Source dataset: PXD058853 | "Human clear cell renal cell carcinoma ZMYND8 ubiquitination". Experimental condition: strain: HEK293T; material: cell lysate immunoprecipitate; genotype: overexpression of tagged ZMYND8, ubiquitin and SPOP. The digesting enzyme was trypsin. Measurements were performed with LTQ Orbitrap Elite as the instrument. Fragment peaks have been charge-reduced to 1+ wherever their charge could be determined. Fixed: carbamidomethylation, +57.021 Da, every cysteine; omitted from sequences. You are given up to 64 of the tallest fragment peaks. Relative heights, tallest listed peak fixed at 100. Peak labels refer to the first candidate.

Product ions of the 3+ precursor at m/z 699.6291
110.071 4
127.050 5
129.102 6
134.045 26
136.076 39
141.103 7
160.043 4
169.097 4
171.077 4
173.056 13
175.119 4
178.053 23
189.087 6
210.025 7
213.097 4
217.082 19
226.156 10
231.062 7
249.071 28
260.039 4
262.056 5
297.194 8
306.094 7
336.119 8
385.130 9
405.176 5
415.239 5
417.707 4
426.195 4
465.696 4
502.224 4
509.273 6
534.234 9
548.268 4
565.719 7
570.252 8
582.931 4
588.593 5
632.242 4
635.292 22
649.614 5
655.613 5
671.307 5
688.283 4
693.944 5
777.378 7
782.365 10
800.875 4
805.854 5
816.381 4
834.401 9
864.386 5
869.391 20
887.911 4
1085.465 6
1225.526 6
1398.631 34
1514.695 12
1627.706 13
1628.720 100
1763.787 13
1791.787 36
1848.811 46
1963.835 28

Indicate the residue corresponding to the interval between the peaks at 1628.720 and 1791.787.
The peaks are 163.067 apart, matching tyrosine (Y) with residue mass 163.063.

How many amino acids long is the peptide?
The peptide has 23 residues.

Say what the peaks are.
y1 +D 134.045; y2 +D 249.071; y3 +G 306.094; y13++ 632.242; b2 +AP 169.097; b3 +K 297.194; b5 +PD 509.273; b9 777.378; b10 +G 834.401; b10++ 417.707; b15++ 635.292; b18 +MGG 1514.695; b19 +N 1628.720; b20 +Y 1791.787; b21 +G 1848.811; b22 +D 1963.835; y2-H2O 231.062; b19-H2O++ 805.854; a2 141.103; a20 1763.787; prec-NH3+++ 693.944; internal DG 173.056; internal PK 226.156; internal YGD 336.119; imm. H 110.071; imm. Y 136.076

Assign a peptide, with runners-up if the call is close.
APKPDGPGGGPGGSHMGGNYGDD, probability 99%

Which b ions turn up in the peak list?
b2, b3, b5, b9, b10, b15, b18, b19, b20, b21 and b22.

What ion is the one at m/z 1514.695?
The peak at m/z 1514.695 belongs to b18, i.e. the first 18 residues (APKPDGPGGGPGGSHMGG), charge 1+.

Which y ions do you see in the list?
y1, y2, y3 and y13.

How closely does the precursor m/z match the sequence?
The error is 0.0 ppm, given a calculated m/z of 699.6291.